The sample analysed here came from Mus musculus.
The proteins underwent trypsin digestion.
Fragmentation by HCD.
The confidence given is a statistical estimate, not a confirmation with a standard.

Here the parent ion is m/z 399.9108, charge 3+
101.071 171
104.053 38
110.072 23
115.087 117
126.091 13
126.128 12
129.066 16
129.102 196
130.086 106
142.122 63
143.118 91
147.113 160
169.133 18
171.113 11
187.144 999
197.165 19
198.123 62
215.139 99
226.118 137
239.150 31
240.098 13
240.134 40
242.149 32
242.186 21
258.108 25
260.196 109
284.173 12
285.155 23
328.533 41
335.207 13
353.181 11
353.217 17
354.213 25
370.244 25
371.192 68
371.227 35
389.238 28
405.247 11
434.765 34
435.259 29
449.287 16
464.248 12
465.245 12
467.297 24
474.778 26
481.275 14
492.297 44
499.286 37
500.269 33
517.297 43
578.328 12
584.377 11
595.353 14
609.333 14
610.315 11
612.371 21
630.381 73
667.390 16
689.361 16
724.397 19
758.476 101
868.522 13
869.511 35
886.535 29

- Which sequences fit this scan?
  TLPQKIQELK
Reliability: 0.99
Competing matches: none found

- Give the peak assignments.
  187.144 a2, 129.102 y1-H2O, 101.071 immonium Q, 147.113 y1, 226.118 internal-PQ, 260.196 y2, 130.086 y1-NH3, 758.476 y6, 215.139 b2, 630.381 y5, 371.192 internal-IQE, 198.123 internal-PQ-CO, 492.297 y8++, 517.297 y4, 328.533 y8+++, 499.286 y4-H2O, 371.227 y3-H2O, 869.511 y7-NH3, 434.765 y7-H2O++, 500.269 y4-NH3, 242.149 internal-IQ, 886.535 y7, 435.259 y7-NH3++, 389.238 y3, 354.213 internal-PQK, 258.108 internal-QE, 370.244 internal-QKI, 467.297 internal-LPQK, 612.371 y5-H2O, 242.186 y2-H2O, 724.397 internal-PQKIQE, 595.353 internal-PQKIQ, 868.522 y7-H2O, 240.098 internal-QE-H2O, 405.247 b7++, 353.181 internal-IQE-H2O